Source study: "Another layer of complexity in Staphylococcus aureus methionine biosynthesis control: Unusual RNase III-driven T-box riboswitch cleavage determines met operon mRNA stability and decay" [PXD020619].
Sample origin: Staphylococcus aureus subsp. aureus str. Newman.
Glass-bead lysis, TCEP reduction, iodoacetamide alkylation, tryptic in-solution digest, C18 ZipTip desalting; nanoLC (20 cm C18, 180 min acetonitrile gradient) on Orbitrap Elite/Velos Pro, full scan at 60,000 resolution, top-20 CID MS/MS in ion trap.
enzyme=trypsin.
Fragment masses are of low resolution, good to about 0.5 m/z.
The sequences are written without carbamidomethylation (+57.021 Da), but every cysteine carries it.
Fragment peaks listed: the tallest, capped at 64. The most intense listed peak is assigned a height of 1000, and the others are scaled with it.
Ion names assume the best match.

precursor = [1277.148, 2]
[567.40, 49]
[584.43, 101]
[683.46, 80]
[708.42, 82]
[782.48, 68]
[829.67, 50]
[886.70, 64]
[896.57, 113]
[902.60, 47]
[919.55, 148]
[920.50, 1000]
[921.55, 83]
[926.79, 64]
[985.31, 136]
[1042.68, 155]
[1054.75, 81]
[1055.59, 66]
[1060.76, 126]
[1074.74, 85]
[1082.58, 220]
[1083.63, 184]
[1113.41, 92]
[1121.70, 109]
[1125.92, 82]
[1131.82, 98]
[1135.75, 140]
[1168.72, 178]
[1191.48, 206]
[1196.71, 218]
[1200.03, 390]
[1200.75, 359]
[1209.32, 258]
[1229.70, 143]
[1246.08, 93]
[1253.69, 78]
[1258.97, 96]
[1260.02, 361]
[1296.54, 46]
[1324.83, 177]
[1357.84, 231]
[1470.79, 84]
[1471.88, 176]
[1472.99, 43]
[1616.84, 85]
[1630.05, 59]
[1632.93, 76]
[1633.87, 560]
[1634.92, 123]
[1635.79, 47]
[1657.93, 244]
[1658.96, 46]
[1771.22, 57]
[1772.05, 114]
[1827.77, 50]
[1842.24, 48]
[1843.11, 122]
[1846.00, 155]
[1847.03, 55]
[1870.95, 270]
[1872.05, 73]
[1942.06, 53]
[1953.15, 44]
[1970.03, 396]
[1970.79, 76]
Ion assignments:
ion	m/z
y4	584.43
y5 +V	683.46
y6 +V	782.48
y7 +N	896.57
y8 +W	1082.58
y9 +F	1229.70
y11 +GA	1357.84
y12 +I	1470.79
y13 +Y	1633.87
y15 +PD	1846.00
y17^2 +K[+8.0142]R[+10.0083]	1074.74
y18^2 +N	1131.82
b5	708.42
b7 +PD	920.50
b9 +YI	1196.71
b10 +G	1253.69
b11 +A	1324.83
b12 +F	1471.88
b13 +W	1657.93
b13^2	829.67
b14 +N	1772.05
b14^2	886.70
b15 +V	1870.95
b16 +V	1970.03
b17^2 +N	1042.68
b18^2 +W	1135.75
b19^2 +E	1200.03
y4-NH3	567.40
y13-NH3	1616.84
b7-H2O	902.60
b16-NH3	1953.15
a9	1168.72
a13	1630.05
a15	1843.11
a16	1942.06
b7 13C	921.55
b12 13C	1472.99
y13 13C	1634.92
b13 13C	1658.96
y15 13C	1847.03
b15 13C	1872.05
Potential peptides:
- YQNK[+8.0142]R[+10.0083]PDYIGAFWNVVNWEK[+8.0142], probability 0.99
PTMs: a heavy SILAC label on K4, a heavy SILAC label on R5 and a heavy SILAC label on K20; Calculated mass: 2552.2811 Da; Backbone bonds with an ion: 16 of 19; Protein match: Superoxide dismutase [Mn/Fe] 1 (sodA, P0A0J1); Organism: Staphylococcus aureus